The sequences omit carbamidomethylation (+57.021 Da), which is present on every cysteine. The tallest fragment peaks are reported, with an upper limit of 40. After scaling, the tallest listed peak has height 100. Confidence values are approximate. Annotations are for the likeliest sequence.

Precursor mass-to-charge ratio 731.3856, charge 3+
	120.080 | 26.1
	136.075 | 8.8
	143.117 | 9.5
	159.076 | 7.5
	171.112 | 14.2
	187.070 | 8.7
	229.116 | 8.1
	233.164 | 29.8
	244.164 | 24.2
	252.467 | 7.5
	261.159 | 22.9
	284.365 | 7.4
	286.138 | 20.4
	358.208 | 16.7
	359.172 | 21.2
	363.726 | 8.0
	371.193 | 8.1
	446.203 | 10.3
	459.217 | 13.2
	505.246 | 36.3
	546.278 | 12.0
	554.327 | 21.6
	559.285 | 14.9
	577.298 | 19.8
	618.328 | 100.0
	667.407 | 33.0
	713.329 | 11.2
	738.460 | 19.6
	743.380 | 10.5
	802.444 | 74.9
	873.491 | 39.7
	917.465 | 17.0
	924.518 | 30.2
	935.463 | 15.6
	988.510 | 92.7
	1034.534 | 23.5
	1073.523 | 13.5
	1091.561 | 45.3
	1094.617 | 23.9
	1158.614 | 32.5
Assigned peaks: 120.08 = immonium F | 143.12 = int GI-28 | 159.08 = int DA-28 | 171.11 = int GI | 187.07 = int DA | 229.12 = int ID | 233.16 = a2 | 244.16 = y2 | 261.16 = b2 | 286.14 = int GID | 358.21 = y3 | 359.17 = int PFN | 371.19 = int IDAA | 446.20 = int SPFN | 505.25 = y4 | 554.33 = y5-64 | 559.29 = b5-18 | 577.30 = b5 | 618.33 = y5 | 802.44 = y7 | 873.49 = y8 | 917.47 = b8-18 | 924.52 = y9-64 | 935.46 = b8 | 988.51 = y9 | 1034.53 = b9 | 1073.52 = b10-18 | 1091.56 = b10 | 1094.62 = y11-64 | 1158.61 = y11
Candidates, best first:
1. FITQSPFNVGIDAAILM[+15.9949]NPK (very strong)
Chemical formula: C100H158N24O29S
Monoisotopic mass: 2191.1347 Da
Share of listed intensity explained: 86%
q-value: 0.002
Source protein: Glycine--tRNA ligase (glyQS, P67034)
Location: 53-72
Taxon: Staphylococcus aureus
Precursor neutral mass: 2191.135 Da
Order taken from the database: F1-I2, T3-S5, P6-N8, A14-I15, P19-K20

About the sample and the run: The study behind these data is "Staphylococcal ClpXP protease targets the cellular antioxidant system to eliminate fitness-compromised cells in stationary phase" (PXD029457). Sample from Staphylococcus aureus. Protease: trypsin. The mass spectrometer used for acquisition was Orbitrap Fusion Lumos.